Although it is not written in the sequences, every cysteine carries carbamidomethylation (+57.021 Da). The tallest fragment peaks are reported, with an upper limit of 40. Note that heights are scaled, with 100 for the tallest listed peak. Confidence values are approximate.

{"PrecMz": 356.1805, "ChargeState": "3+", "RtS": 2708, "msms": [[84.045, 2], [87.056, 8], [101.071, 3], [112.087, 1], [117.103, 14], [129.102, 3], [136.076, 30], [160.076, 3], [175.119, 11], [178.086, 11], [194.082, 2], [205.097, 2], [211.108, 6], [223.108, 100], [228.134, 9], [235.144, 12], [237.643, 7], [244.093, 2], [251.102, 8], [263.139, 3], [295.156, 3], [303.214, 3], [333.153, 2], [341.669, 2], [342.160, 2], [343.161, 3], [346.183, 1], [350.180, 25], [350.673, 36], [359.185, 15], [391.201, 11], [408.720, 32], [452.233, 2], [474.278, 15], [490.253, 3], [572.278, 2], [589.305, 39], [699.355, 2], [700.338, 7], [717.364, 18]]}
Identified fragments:
| m/z | ion |
|---|---|
| 175.12 | y1 |
| 303.21 | y2 |
| 474.28 | y4 |
| 237.64 | y4^2 |
| 589.31 | y5 |
| 295.16 | y5^2 |
| 717.36 | y6 |
| 359.19 | y6^2 |
| 408.72 | y7^2 |
| 490.25 | y8^2 |
| 251.10 | b2 |
| 572.28 | y5-NH3 |
| 699.36 | y6-H2O |
| 700.34 | y6-NH3 |
| 350.67 | y6-NH3^2 |
| 223.11 | a2 |
| 350.18 | p-H2O^3 |
| 228.13 | int VQ |
| 235.14 | int YV-CO |
| 244.09 | int QD |
| 263.14 | int YV |
| 343.16 | int VQD |
| 84.05 | imm(Q-NH3) |
| 87.06 | imm(N) |
| 101.07 | imm(Q) |
| 112.09 | imm(R-NH3) |
| 136.08 | imm(Y) |
ID: SYVQDGNKR (prob. 99%)
Modifications: none; Mass error: -0.6 ppm; Bonds covered: 7 of 8; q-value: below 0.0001; Neutral mass: 1065.520 Da

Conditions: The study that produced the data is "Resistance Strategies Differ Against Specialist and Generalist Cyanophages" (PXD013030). Experimental condition: organism: Synechococcus; treatment: cyanophage infection. Digest: trypsin. The instrument in this experiment was Q Exactive; ions were fragmented by HCD.